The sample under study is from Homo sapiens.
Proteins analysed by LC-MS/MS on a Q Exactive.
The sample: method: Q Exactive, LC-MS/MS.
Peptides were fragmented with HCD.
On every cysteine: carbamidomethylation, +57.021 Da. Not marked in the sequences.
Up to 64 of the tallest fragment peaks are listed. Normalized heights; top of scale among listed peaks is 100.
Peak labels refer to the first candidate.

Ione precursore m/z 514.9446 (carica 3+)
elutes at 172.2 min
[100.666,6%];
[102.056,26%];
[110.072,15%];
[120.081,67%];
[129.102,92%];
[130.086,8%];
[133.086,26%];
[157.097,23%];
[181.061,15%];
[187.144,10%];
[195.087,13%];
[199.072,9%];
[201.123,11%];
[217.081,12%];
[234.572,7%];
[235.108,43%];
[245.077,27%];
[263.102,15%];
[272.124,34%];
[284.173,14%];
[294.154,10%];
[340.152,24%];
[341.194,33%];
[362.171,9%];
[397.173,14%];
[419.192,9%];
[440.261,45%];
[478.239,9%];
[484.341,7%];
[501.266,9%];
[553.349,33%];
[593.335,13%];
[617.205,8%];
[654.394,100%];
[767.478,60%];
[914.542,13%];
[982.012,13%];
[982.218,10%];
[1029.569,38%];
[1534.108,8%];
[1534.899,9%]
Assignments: y2+ +HK (284.173); y3+ +G (341.194); y4+ +V (440.261); y5+ +I (553.349); y6+ +T (654.394); y7+ +L (767.478); y8+ +F (914.542); y9+ +D (1029.569); y11++ +GV (593.335); b2+ +ED (245.077); y1-H2O+ (129.102); y1-NH3+ (130.086); b3-H2O+ (340.152); b4-H2O+ (397.173); a1+ (102.056); a2+ (217.081); int(GV) (157.097); int(GH) (195.087); int(DF-CO) (235.108); int(DF) (263.102); int(GVD) (272.124); int(VGH) (294.154); int(VDF) (362.171); int(GVDF) (419.192); imm. H (110.072); imm. F (120.081)
Leading candidate: EDLGVDFLTIVGHK 0.99
Mods: none; Elemental formula: C70H111N17O22; Monoisotopic mass: 1541.8090 Da; Precursor mass error: +1.9 ppm; Share of listed intensity explained: 83%; Bond coverage: 10 of 13; Protein: Selenocysteine lyase (SCLY, Q96I15); Location: 246-259; Taxon: Homo sapiens; Measured neutral mass: 1541.812 Da